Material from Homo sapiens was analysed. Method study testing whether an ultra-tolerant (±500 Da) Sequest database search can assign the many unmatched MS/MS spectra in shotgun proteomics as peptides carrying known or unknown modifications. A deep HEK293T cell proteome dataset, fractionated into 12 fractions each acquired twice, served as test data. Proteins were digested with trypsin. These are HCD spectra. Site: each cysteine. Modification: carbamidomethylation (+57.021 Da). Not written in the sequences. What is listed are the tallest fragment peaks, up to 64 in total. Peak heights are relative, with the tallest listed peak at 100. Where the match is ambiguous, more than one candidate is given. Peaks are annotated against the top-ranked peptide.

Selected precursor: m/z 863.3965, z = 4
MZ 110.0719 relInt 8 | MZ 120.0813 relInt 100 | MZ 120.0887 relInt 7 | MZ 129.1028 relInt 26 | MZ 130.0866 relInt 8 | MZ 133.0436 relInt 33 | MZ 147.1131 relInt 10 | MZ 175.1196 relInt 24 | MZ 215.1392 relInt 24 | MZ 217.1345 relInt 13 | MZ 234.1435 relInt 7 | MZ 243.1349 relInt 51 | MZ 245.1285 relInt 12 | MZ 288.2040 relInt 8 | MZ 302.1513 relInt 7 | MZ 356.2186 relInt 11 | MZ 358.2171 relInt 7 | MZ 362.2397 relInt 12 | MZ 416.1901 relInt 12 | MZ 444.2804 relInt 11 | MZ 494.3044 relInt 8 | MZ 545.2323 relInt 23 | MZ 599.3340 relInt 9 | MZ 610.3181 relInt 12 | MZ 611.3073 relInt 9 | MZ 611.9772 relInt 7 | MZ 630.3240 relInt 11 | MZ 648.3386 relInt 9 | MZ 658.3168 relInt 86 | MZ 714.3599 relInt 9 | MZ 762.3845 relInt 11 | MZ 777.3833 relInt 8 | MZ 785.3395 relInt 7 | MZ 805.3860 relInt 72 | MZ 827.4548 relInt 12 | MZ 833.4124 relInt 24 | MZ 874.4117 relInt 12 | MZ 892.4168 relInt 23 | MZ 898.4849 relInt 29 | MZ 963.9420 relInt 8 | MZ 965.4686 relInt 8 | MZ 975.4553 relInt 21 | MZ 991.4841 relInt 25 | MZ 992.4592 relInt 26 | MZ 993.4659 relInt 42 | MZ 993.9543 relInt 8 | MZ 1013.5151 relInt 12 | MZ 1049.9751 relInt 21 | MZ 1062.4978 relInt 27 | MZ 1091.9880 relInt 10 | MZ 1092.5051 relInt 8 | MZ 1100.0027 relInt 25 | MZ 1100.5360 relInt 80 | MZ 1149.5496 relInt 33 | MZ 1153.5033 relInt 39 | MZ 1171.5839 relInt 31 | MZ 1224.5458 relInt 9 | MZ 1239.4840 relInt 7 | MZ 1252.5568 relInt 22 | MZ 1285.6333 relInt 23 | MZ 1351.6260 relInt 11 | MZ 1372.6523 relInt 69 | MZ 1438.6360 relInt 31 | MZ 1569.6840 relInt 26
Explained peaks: 147.1131 is y1+ | 362.2397 is y3+ | 648.3386 is y6+ | 762.3845 is y7+ | 833.4124 is y8+ | 302.1513 is y9+++ | 991.4841 is y10+ | 1149.5496 is y12+ | 1351.6260 is y14+ | 1438.6360 is y15+ | 1569.6840 is y16+ | 785.3395 is y16++ | 963.9420 is y19++ | 992.4592 is y20++ | 1100.0027 is y22++ | 416.1901 is b4+ | 545.2323 is b5+ | 658.3168 is b6+ | 805.3860 is b7+ | 892.4168 is b8+ | 993.4659 is b9+ | 1153.5033 is b10+ | 1252.5568 is b11+ | 129.1028 is y1-H2O+ | 130.0866 is y1-NH3+ | 630.3240 is y6-H2O+ | 874.4117 is b8-H2O+ | 975.4553 is b9-H2O+ | 965.4686 is a9+ | 215.1392 is EL-CO internal | 217.1345 is PF-CO internal | 243.1349 is EL internal | 245.1285 is PF internal | 120.0813 is Imm-F | 133.0436 is Imm-C(cam)
Peptide candidates:
- RGSDELFSTCVTNGPFIMSSN[+0.9840]SASAANGNDSKK, almost certain
Mods: deamidation on N21
Calculated mass: 3449.5464 Da
Precursor error: +3.0 ppm
Intensity explained: 65%
Cleavages seen: 21 of 32
Source protein: Polypyrimidine tract-binding protein 1 (PTBP1, P26599)
Protein positions: 14-46
Protein's organism: Homo sapiens
Observed mass: 3449.557 Da
Order not shown by the fragments: R1-D4, T12-N13, P15-I17, S20-N21, S22-A23, G28-D30, S31-K32